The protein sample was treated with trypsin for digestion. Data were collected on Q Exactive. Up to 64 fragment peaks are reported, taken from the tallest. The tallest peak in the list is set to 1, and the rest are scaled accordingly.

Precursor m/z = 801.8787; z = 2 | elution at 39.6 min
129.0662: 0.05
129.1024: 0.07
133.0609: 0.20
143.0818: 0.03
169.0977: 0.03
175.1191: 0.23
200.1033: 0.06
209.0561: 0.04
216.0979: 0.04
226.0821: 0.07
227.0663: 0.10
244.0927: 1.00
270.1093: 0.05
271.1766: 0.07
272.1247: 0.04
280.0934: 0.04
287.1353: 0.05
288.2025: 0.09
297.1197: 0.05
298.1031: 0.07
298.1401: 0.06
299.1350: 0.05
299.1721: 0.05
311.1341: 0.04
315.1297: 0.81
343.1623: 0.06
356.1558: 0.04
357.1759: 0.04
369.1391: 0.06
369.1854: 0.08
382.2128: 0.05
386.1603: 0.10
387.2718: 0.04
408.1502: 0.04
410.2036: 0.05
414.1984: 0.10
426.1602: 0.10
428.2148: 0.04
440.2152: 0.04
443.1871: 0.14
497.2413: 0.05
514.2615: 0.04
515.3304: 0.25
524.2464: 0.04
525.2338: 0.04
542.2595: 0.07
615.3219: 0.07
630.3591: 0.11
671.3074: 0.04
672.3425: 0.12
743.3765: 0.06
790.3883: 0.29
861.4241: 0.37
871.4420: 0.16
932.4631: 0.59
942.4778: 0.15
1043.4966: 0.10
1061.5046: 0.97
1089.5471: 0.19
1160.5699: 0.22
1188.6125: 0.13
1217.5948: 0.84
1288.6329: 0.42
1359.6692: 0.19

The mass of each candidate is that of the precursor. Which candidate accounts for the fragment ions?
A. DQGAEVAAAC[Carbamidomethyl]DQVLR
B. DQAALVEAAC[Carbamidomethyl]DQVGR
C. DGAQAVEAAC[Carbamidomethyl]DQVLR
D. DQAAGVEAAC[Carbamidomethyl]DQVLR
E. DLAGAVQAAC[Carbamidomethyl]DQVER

Pick D, DQAAGVEAAC[Carbamidomethyl]DQVLR.

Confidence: 0.99
Ions assigned:
internal-AA	143.08
y1	175.12
internal-QA	200.10
a2	216.10
b2-H2O	226.08
b2-NH3	227.07
b2	244.09
y2-NH3	271.18
internal-EAA	272.12
a3	287.14
y2	288.20
b3-H2O	297.12
b3-NH3	298.10
internal-AAGV	299.17
b3	315.13
internal-DQV	343.16
internal-AGVE	357.18
b4-NH3	369.14
y3	387.27
b5-NH3	426.16
b5	443.19
a6	514.26
y4	515.33
b6-H2O	524.25
b6-NH3	525.23
b6	542.26
y5	630.36
y6	790.39
y7	861.42
y8	932.46
y9-H2O	1043.50
y9	1061.50
y10	1160.57
y11	1217.59
y12	1288.63
y13	1359.67
Probable second peptide in the scan: GADAVVFAAGAGPGSGAAR, charge 2, m/z 801.41; its peaks: b2 129.07, b5 414.20, y7 615.32, y8 672.34, y9 743.38, y11 871.44, y12 942.48, y13 1089.55, y14 1188.61